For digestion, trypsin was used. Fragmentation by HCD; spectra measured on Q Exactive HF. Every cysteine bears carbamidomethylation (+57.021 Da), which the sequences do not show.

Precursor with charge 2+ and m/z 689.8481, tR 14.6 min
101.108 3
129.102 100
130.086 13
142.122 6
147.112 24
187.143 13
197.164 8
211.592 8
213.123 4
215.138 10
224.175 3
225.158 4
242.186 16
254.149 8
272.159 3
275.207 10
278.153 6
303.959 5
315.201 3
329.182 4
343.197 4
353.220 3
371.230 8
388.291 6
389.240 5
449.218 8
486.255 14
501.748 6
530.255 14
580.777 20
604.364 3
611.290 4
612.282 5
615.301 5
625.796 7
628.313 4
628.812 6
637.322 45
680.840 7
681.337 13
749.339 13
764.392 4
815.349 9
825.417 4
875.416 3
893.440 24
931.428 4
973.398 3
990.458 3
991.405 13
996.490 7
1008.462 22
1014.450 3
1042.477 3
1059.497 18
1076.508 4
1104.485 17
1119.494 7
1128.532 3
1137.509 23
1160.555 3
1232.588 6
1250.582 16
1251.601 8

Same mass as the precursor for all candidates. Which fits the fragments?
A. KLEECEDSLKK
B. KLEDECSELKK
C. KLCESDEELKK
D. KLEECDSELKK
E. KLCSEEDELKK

Choose B, KLEDECSELKK.

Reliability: 99%
Fragment ions:
147.112: y1+
275.207: y2+
388.291: y3+
604.364: y5+
764.392: y6+
893.440: y7+
1008.462: y8+
1137.509: y9+
1250.582: y10+
625.796: y10++
242.186: b2+
371.230: b3+
486.255: b4+
615.301: b5+
991.405: b8+
1104.485: b9+
1232.588: b10+
129.102: y1-H2O+
130.086: y1-NH3+
875.416: y7-H2O+
990.458: y8-H2O+
1119.494: y9-H2O+
224.175: b2-H2O+
225.158: b2-NH3+
353.220: b3-H2O+
973.398: b8-H2O+
101.108: a1+
680.840: precursor-H2O++
681.337: precursor-NH3++